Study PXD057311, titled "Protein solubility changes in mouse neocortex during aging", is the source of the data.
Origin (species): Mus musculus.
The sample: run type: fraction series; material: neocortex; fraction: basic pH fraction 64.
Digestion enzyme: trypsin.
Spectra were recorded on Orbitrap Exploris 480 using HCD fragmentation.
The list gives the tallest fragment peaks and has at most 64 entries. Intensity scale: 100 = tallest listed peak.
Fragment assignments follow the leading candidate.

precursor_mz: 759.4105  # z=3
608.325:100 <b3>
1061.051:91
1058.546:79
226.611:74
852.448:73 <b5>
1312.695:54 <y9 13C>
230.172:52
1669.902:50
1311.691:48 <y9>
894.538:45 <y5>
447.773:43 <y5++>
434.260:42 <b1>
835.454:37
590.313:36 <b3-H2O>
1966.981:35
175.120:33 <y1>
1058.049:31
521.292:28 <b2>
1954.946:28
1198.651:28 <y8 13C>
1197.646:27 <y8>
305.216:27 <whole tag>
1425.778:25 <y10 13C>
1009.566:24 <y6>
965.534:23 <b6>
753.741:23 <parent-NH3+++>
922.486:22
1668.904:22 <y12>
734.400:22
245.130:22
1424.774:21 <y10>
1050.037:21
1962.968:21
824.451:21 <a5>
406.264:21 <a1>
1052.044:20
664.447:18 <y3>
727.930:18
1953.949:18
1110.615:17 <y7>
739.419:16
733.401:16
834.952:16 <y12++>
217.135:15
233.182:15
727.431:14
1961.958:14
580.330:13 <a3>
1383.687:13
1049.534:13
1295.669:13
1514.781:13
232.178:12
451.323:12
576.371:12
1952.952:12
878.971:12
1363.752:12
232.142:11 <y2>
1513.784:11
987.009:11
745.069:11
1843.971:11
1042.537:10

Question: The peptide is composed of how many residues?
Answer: Number of residues: 15.

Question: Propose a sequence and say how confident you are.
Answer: {"[TMTpro]-ESSPFINSTDTEK[TMTpro]GR": 0.99}

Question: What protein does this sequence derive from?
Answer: Solute carrier family 12 member 5 (Slc12a5, Q91V14), residues 47 to 61.